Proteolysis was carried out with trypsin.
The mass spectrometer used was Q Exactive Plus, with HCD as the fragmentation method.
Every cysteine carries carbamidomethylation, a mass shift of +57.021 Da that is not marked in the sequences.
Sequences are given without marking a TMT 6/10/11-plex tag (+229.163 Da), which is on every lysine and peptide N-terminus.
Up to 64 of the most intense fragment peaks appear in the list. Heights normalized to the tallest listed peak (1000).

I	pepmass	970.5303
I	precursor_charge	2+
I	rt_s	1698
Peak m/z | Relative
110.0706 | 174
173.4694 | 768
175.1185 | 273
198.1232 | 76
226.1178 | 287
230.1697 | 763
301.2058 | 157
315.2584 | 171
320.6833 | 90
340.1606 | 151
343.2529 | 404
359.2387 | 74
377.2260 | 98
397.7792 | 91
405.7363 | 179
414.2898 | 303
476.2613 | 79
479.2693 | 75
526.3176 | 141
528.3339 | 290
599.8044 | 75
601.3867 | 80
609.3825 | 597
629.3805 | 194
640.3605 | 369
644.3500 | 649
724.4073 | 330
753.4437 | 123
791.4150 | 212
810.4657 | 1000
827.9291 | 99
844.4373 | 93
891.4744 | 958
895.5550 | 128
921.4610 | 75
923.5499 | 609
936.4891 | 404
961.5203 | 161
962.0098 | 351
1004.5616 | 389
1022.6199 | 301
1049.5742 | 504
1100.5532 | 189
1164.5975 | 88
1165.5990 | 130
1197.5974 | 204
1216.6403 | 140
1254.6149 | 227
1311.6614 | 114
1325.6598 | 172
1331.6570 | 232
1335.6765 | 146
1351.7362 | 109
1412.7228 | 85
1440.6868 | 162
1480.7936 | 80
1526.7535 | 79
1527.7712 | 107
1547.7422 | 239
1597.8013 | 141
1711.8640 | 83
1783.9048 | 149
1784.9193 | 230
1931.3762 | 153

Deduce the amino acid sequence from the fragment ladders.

The precursor at m/z 970.5303, charge 2+, has a neutral mass of 1939.046 Da.

y ladder as read from the C-terminus, with water plus a proton (19.018) as the base:
y1 175.1185: +156.1007 = R
y3 359.2387: +184.1202 = a gap that may be A + L/I (this step gives no order)
y5 609.3825: +250.1438 = a gap that may be H + L/I (this step gives no order)
y6 724.4073: +115.0248 = D
y8 936.4891: +212.0818 = a gap that may be D + P (this step gives no order)
y9 1049.5742: +113.0851 = L/I
y10 1164.5975: +115.0233 = D
y11 1311.6614: +147.0639 = F
y12 1412.7228: +101.0614 = T
y13 1526.7535: +114.0307 = N
y14 1597.8013: +71.0478 = A
Beyond the last y ion, up to the whole peptide (MH+): 342.25 = L/I with the terminal +229.16

We read the b series from the N-terminus, starting from a proton (1.007):
b1 343.2529: +342.2456 = L/I with the terminal +229.16
b2 414.2898: +71.0369 = A
b3 528.3339: +114.0441 = N
b4 629.3805: +101.0466 = T
b6 891.4744: +262.0939 = a gap that may be D + F, or M + M (this step gives no order)
b7 1004.5616: +113.0872 = L/I
b9 1216.6403: +212.0787 = a gap that may be D + P (this step gives no order)
b10 1331.6570: +115.0167 = D

That gives LANTFDL[gap 212.0787]D[gap 250.1438][gap 184.1202]R; these steps do not settle the rest. L = Leu or Ile.

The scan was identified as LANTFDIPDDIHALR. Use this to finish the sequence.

PD weighs 212.080, for the gap of 212.0787.
IH weighs 250.143, for the gap of 250.1438.
AL weighs 184.121, for the gap of 184.1202.
The whole peptide comes to 1939.037 Da, against 1939.046 measured.

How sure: 0.90
Explained peaks: 175.1185 -> y1, 359.2387 -> y3, 609.3825 -> y5, 724.4073 -> y6, 936.4891 -> y8, 1049.5742 -> y9, 1164.5975 -> y10, 1311.6614 -> y11, 1412.7228 -> y12, 1526.7535 -> y13, 1597.8013 -> y14, 343.2529 -> b1, 414.2898 -> b2, 528.3339 -> b3, 629.3805 -> b4, 891.4744 -> b6, 1004.5616 -> b7, 1216.6403 -> b9, 1331.6570 -> b10, 791.4150 -> b12^2, 479.2693 -> y4-NH3, 315.2584 -> a1, 601.3867 -> a4, 961.5203 -> prec-H2O^2, 962.0098 -> prec-NH3^2, 110.0706 -> imm. H, 230.1697 -> whole tag